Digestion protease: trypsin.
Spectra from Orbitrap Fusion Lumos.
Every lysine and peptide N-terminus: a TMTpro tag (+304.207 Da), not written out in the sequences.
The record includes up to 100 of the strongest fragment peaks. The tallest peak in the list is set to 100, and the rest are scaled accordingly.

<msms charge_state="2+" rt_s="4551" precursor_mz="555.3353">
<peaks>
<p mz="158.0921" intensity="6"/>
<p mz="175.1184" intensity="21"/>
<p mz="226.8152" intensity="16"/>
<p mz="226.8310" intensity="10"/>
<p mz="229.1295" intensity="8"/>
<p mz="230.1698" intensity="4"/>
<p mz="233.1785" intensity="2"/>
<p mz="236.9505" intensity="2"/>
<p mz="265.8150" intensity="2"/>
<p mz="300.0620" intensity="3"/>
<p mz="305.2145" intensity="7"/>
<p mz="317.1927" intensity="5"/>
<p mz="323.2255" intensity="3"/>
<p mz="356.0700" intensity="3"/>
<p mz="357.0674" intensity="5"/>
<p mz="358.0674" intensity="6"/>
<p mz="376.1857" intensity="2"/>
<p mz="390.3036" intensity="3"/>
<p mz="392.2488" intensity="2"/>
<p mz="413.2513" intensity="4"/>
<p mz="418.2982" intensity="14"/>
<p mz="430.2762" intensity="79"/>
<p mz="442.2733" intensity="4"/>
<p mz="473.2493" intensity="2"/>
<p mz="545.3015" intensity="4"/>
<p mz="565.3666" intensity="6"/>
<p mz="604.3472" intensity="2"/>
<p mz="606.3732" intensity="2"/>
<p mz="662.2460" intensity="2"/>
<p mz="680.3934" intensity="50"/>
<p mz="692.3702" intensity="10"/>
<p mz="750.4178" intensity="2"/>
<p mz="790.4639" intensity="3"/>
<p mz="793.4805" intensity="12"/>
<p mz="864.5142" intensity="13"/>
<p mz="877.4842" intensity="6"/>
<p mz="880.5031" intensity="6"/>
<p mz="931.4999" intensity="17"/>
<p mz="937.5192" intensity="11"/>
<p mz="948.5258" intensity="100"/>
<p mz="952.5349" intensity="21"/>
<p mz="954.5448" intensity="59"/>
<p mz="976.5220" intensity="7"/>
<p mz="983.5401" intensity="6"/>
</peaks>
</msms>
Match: LFDLAAR (confidence 0.99)
Modified residues: only the fixed ones; Molecular formula: C45[13C]7H85N11[15N]2O13; Monoisotopic mass: 1108.6565 Da; Mass error: -0.4 ppm; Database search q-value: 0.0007; Residues the ladder does not order: none
Peak identities:
430.2762 → y4
680.3934 → b3
175.1184 → y1
418.2982 → b1
864.5142 → b5
793.4805 → b4
692.3702 → y6
229.1295 → y2-NH3
305.2145 → cleaved tag
158.0921 → y1-NH3
565.3666 → b2
317.1927 → y3
413.2513 → y4-NH3
545.3015 → y5
390.3036 → a1
376.1857 → internal-FDL